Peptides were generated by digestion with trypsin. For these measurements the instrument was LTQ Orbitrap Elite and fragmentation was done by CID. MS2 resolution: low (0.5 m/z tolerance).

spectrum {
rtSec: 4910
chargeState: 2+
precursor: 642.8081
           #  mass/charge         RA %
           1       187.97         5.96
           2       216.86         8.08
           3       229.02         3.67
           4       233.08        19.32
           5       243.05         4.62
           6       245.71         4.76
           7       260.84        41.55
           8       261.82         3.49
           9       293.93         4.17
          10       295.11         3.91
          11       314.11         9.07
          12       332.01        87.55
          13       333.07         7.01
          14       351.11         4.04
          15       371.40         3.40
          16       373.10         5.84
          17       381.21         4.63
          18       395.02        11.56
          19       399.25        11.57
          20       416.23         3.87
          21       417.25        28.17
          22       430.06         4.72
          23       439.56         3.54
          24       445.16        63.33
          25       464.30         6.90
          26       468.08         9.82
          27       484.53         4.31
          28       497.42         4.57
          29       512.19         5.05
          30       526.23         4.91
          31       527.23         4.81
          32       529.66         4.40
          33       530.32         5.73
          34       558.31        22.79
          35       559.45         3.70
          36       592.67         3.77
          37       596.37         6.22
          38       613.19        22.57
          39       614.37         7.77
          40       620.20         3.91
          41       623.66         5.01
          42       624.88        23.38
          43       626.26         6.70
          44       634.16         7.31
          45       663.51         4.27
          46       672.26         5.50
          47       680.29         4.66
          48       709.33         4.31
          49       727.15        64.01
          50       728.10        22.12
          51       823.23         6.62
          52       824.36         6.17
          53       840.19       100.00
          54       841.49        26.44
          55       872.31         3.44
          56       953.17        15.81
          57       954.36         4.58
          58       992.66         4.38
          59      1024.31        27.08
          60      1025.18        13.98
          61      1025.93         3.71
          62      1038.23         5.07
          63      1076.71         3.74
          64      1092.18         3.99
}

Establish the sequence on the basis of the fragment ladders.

Taking the precursor at m/z 642.8081 with its charge of 2+, we get a neutral mass of 1283.602 Da.

Take water plus a proton (19.018) as the start and read the y series from the C-terminus:
y2 293.93: +274.91 = a gap that fits C(+57.02) + D, or F + K/Q, or K/Q + M(+15.99) (order open)
y3 395.02: +101.09 = T
y4 526.23: +131.21 = M
y5 613.19: +86.96 = S
y6 727.15: +113.96 = N
y7 840.19: +113.04 = L/I
y8 953.17: +112.98 = L/I
y9 1024.31: +71.14 = A
Last y ion to whole peptide (MH+): 260.30 = a gap that fits E + M, or F + L/I, or L/I + M(+15.99), or P + Y (order open)

The b-ion series, read from the N-terminus, with a start of 1.007 (one proton):
b2 260.84: +259.83 = a gap that fits E + M, or F + L/I, or L/I + M(+15.99), or P + Y (order open)
b3 332.01: +71.17 = A
b4 445.16: +113.15 = L/I
b5 558.31: +113.15 = L/I
b6 672.26: +113.95 = N

Combined: (259.83 Da)ALLNSMT(274.91 Da). These steps give only the mass of each gap. Leu and Ile weigh the same, so both are written L.

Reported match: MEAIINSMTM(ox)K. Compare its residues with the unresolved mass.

- ME: calculated 260.083, observed 259.83
- M(ox)K: calculated 275.130, observed 274.91
Total: 1283.592 Da calculated, 1283.602 Da from the precursor.

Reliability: very likely, 95%
Interpreted peaks: 293.93 = y2, 395.02 = y3, 526.23 = y4, 613.19 = y5, 727.15 = y6, 840.19 = y7, 953.17 = y8, 1024.31 = y9, 260.84 = b2, 332.01 = b3, 445.16 = b4, 558.31 = b5, 672.26 = b6, 823.23 = y7-NH3, 468.08 = y8-H2O^2+, 243.05 = b2-H2O, 314.11 = b3-H2O, 872.31 = b8-H2O, 233.08 = a2, 417.25 = a4, 559.45 = b5 isotope, 614.37 = y5 isotope, 728.10 = y6 isotope, 954.36 = y8 isotope, 1025.18 = y9 isotope